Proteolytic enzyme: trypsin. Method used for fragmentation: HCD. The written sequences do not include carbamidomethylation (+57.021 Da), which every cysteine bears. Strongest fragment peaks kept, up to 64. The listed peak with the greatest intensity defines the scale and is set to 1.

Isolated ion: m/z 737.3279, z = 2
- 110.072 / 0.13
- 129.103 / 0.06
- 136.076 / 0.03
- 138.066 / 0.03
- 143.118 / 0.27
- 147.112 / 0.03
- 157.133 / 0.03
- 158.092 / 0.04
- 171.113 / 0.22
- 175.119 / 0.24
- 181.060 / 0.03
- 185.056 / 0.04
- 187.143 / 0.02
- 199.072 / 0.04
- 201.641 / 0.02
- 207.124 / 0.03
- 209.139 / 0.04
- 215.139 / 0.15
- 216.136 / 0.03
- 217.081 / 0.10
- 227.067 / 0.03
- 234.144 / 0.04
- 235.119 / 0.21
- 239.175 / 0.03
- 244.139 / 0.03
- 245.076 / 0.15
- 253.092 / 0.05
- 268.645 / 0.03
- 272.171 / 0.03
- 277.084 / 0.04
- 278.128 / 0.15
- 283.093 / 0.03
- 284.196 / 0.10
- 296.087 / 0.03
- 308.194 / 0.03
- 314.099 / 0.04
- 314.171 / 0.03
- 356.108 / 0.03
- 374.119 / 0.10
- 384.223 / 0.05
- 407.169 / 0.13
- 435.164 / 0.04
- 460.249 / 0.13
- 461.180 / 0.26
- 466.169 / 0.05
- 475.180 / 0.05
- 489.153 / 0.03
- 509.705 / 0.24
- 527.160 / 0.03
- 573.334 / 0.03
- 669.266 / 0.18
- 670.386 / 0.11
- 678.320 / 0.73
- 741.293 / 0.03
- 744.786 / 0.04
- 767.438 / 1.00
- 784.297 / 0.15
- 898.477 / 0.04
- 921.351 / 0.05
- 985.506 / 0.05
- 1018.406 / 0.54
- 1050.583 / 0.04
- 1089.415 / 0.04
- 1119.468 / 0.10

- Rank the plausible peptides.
  DEEDSMPPISTPR (high, 99%)

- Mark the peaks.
  175.119 [y1] | 272.171 [y2] | 460.249 [y4] | 573.334 [y5] | 670.386 [y6] | 767.438 [y7] | 384.223 [y7++] | 898.477 [y8] | 985.506 [y9] | 245.076 [b2] | 374.119 [b3] | 158.092 [y1-NH3] | 227.067 [b2-H2O] | 356.108 [b3-H2O] | 217.081 [a2] | 308.194 [internal PPI]